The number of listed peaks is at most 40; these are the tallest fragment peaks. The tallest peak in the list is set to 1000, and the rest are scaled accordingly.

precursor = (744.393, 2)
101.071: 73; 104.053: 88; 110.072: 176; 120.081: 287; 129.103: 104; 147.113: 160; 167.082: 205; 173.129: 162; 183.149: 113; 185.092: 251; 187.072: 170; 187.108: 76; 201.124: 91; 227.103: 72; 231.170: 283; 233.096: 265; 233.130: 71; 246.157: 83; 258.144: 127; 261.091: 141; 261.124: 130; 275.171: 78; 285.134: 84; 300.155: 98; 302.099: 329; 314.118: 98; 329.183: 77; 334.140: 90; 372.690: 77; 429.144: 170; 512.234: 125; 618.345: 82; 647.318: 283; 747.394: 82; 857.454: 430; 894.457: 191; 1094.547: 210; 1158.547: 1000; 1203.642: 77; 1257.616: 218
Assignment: RIM[Oxidation]ETPIADDVVL
Chance of being right: 0.90
PTMs: oxidation on M3
Formula: C64H110N16O22S
Bond coverage: 5 of 12
Protein: L-asparaginase 1 (ansA, P26900)
Location: 317-329
Species: Bacillus subtilis
Neutral mass: 1486.771 Da
Peak labels: 104.053 [M immonium] | 231.170 [y2] | 300.155 [IAD internal] | 302.099 [ADD internal] | 372.690 [b6(2+)] | 512.234 [PIADD internal] | 647.318 [b5] | 857.454 [b7] | 1094.547 [b10-CH4SO] | 1158.547 [b10] | 1257.616 [b11]

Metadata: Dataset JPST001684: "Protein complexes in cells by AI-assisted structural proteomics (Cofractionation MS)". Sampled organism(s): Bacillus subtilis subsp. subtilis str. 168. Recorded for this sample: strain: 168. Peptides were produced with trypsin as the protease. Instrument used: Q Exactive.